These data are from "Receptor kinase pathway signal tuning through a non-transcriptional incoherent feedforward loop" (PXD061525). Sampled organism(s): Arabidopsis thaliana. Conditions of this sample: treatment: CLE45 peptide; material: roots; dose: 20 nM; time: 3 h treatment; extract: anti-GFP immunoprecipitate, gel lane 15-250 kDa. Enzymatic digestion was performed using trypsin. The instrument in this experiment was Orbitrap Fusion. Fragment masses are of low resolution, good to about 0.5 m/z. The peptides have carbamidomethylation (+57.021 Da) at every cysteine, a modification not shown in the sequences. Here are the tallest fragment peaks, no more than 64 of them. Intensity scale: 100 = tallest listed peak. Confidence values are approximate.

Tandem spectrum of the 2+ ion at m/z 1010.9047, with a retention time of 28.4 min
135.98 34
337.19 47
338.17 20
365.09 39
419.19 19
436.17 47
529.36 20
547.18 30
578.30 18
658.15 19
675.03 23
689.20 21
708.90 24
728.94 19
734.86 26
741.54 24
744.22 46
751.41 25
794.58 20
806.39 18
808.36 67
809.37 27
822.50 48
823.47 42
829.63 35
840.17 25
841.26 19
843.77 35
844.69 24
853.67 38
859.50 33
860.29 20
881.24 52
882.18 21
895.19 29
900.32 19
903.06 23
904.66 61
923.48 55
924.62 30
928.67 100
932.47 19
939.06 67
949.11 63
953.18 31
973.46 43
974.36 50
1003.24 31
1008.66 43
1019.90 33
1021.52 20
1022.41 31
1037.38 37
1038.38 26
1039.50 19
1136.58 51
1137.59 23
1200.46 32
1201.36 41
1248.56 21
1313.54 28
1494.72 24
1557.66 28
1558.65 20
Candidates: {"GSGYVNNEYNDGGM[+15.9949]EQDR": "99%"}
Mods: oxidation on M14
Molecular formula: C80H117N25O35S
Calculated mass: 2019.7865 Da
Matched intensity: 28%
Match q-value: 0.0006
Precursor neutral mass: 2019.795 Da
Ions assigned: imm. Y 135.98, a4 337.19, b4 365.09, y4-H2O 529.36, y4 547.18, b6 578.30, y6 751.41, y7 808.36, y7 isotope 809.37, y8 923.48, y8 isotope 924.62, y16++ 939.06, y9 1037.38, y9 isotope 1038.38, y10 1200.46, y13 1557.66, y13 isotope 1558.65